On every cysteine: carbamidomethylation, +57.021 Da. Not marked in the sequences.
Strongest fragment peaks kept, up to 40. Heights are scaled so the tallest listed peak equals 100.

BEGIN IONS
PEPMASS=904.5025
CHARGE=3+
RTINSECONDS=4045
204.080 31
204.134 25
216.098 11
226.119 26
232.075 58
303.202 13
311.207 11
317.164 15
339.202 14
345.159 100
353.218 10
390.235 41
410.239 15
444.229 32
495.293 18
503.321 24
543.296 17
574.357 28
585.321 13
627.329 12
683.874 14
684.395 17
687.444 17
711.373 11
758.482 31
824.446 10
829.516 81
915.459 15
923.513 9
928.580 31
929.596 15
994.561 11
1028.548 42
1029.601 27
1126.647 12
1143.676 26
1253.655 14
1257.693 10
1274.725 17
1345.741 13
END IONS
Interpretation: CAIVVDKELPAGLAMNTVAALALSVGK, 0.99
PTMs: only the fixed ones | Precursor error: +3.5 ppm | Cleavages seen: 19 of 26 | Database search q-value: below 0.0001 | Measured neutral mass: 2710.486 Da
Peaks accounted for: y2 (204.134); y3 (303.202); y4 (390.235); y5 (503.321); y6 (574.357); y7 (687.444); y8 (758.482); y9 (829.516); y10 (928.580); y12 (1143.676); y13 (1274.725); y14 (1345.741); b2 (232.075); b3 (345.159); b4 (444.229); b5 (543.296); b8 (915.459); b9 (1028.548); b12 (1253.655); b12^2 (627.329); b13^2 (683.874); y12-NH3 (1126.647); y13-NH3 (1257.693); a2 (204.080); a3 (317.164); internal NT (216.098); internal PAG (226.119); internal LPAG (339.202); internal PAGLA (410.239)

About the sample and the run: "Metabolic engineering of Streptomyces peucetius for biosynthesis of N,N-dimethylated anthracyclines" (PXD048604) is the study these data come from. The sample was prepared from Streptomyces peucetius subsp. caesius. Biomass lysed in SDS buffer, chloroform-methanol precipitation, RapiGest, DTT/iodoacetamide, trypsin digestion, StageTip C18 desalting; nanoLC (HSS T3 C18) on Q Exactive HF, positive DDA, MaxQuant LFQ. The protein sample was treated with trypsin for digestion. Run on Q Exactive HF, fragmented with HCD.